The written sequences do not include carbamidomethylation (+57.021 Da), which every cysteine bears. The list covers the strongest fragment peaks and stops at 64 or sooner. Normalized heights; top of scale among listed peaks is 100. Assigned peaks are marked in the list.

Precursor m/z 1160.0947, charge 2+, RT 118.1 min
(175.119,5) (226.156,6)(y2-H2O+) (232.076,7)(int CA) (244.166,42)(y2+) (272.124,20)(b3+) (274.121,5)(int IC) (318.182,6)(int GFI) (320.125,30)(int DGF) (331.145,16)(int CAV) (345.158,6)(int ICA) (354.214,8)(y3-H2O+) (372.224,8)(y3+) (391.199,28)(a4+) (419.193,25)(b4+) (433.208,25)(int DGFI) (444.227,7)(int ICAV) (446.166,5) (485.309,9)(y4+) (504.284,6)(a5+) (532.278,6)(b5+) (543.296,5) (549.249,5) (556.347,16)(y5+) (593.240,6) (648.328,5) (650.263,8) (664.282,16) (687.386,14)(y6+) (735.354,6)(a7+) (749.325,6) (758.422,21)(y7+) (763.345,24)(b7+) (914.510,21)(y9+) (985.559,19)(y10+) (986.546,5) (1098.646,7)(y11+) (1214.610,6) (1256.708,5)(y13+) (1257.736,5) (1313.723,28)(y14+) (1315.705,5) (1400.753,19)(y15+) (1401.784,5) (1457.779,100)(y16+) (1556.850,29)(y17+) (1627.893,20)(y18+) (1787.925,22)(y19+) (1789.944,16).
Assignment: VDGFICAVGSGGTLAGVAMALQPK
Conf.: secure
Chemical formula: C101H167N27O31S2; Theoretical neutral mass: 2318.1763 Da; From protein: Pyridoxal-5'-phosphate-dependent enzyme, beta subunit (Pden_3861, A1B8T3); Location: 177-200; Taxon: Paracoccus denitrificans; Stretches of unproven order: V1-G3, G12-T13, G16-V17, P23-K24

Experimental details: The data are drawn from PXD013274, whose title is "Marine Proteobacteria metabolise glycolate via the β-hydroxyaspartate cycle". The sample material stems from Paracoccus denitrificans PD1222. Sample details: strain: PD1222; material: cells; time: mid-exponential phase; extract: SDS lysate, tryptic peptides (SP3). Enzyme: trypsin. For these measurements the instrument was Q Exactive.